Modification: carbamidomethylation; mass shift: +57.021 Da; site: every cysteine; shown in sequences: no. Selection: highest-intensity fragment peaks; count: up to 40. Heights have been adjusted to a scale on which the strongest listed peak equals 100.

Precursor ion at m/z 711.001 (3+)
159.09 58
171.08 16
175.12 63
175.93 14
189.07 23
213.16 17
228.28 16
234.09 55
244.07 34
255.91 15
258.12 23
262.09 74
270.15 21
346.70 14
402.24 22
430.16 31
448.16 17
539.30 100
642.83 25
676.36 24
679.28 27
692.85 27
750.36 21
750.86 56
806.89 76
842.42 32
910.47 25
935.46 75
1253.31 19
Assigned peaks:
  175.12 y1 +R
  402.24 y3 +QV
  539.30 y4 +H
  676.36 y5 +H
  910.47 y7 +PH
  692.85 y12 2+
  750.36 y13 2+ +D
  806.89 y14 2+ +L
  842.42 y15 2+ +A
  935.46 y16 2+ +W
  262.09 b2 +CT
  448.16 b3 +W
  244.07 b2-H2O
  430.16 b3-H2O
  234.09 a2
  258.12 internal WA
  159.09 imm(W)
Likeliest peptide: CTWALDTTANSPHHHQVR (confident, 99%)
Mods: only the fixed ones
Calculated monoisotopic mass: 2129.9814 Da
Share of listed intensity explained: 74%
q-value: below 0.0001

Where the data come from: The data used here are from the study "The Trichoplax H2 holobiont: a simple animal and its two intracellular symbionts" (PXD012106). The sample material stems from Trichoplax sp. H2. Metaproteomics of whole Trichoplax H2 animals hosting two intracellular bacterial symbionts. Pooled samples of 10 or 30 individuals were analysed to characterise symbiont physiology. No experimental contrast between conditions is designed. Sample details: material: whole animals. Digestion of the proteins employed trypsin. Peptides were fragmented with HCD and the spectra were recorded on Q Exactive.